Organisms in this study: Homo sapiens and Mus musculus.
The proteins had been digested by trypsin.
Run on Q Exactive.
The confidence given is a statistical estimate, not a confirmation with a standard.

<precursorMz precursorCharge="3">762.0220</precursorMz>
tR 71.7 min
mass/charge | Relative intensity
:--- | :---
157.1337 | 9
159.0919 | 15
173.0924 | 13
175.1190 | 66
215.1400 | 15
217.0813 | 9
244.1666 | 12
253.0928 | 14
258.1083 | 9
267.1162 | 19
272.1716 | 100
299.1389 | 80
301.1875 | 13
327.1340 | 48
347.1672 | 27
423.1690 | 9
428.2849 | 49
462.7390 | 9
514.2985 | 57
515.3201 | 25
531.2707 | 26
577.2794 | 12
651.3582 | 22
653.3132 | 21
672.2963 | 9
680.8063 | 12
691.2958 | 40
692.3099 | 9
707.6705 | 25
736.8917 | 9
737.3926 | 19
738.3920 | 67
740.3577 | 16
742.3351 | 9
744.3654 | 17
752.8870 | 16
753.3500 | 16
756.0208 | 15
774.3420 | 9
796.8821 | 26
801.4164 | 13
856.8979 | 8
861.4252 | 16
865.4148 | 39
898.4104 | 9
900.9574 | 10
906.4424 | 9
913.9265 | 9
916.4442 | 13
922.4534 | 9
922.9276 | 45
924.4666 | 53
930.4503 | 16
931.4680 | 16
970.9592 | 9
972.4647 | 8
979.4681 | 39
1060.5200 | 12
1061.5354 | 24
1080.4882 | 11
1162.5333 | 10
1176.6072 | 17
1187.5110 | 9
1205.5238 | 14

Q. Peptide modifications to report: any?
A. No, nothing to report.

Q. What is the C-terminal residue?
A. R = arginine.

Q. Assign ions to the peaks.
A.
| m/z | ion |
|---|---|
| 159.0919 | immonium W |
| 175.1190 | y(1) |
| 253.0928 | internal-DH |
| 299.1389 | a(2) |
| 327.1340 | b(2) |
| 462.7390 | y(7)++ |
| 514.2985 | y(4) |
| 531.2707 | y(8)++ |
| 651.3582 | y(5) |
| 653.3132 | y(16)+++ |
| 672.2963 | b(11)-NH3++ |
| 680.8063 | b(11)++ |
| 692.3099 | b(5) |
| 707.6705 | y(17)+++ |
| 738.3920 | y(6) |
| 756.0208 | p-H2O+++ |
| 796.8821 | y(13)++ |
| 856.8979 | y(14)-NH3++ |
| 865.4148 | y(14)++ |
| 913.9265 | y(15)-H2O++ |
| 922.9276 | y(15)++ |
| 924.4666 | y(7) |
| 970.9592 | y(16)-NH3++ |
| 979.4681 | y(16)++ |
| 1061.5354 | y(8) |
| 1205.5238 | b(10)-H2O |

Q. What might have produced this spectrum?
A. YYIDHNTNTTHWSHPLER
Match probability: 0.99
Not ruled out: none